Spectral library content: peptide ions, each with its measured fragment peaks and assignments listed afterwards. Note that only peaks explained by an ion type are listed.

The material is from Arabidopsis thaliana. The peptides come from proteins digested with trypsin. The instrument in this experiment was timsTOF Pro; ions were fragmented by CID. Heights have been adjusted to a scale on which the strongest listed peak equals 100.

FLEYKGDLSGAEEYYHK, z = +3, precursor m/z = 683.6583
427.212|5 <b7(2+)>
434.699|4 <y6(2+)>
470.223|6 <y7(2+)>
483.760|10 <b8(2+)>
518.273|5 <b9-H2O(2+)>
542.249|8 <y9(2+)>
546.785|7 <b10-H2O(2+)>
582.798|5 <b11-NH3(2+)>
591.306|4 <b11(2+)>
610.310|5 <y4>
721.348|7 <y5-H2O>
739.354|26 <y5>
748.869|6 <y13(2+)>
830.390|25 <y14(2+)>
851.377|12 <y6-NH3>
868.398|6 <y6>
949.490|5 <b8-NH3>
966.514|15 <b8>
996.463|26 <y8>
1053.539|6 <b9>
1110.567|7 <b10>
1111.570|8 <b10 M+1>
1788.834|88 <y15>
2048.992|100 <p>
Confidence in the match: 0.99

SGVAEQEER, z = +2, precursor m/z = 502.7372
226.117|3 <b3-H2O>
244.135|4 <b3>
304.163|5 <y2>
337.151|3 <y5-NH3(2+)>
387.153|2 <int. EQE>
433.208|11 <y3>
494.225|2 <p-NH3(2+)>
544.242|8 <y4-NH3>
561.258|8 <y4>
672.303|4 <y5-H2O>
690.317|54 <y5>
743.342|2 <y6-H2O>
744.324|4 <y6-NH3>
761.353|100 <y6>
860.434|7 <y7>
917.450|3 <y8>
Confidence in the match: 0.99

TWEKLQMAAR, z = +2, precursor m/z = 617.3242
288.136|5 <b2>
409.244|12 <y7(2+)>
444.235|3 <int. LQMA>
448.238|6 <y4>
464.761|6 <y8-H2O(2+)>
473.765|5 <y8(2+)>
501.290|2 <int. KLQM>
566.803|10 <y9(2+)>
576.299|27 <y5>
608.813|1 <p-NH3(2+)>
640.350|4 <b5-H2O>
658.364|6 <b5>
689.380|45 <y6>
786.422|3 <b6>
800.456|3 <y7-NH3>
817.481|36 <y7>
946.525|35 <y8>
1132.608|28 <y9>
1233.656|100 <p>
Confidence in the match: 0.99

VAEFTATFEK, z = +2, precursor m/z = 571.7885
276.158|6 <y2>
423.221|10 <y3>
524.280|22 <y4>
595.316|36 <y5>
678.353|5 <y6-H2O>
696.362|88 <y6>
843.442|100 <y7>
954.471|18 <y8-H2O>
972.471|43 <y8>
1043.516|62 <y9>
Confidence in the match: 0.99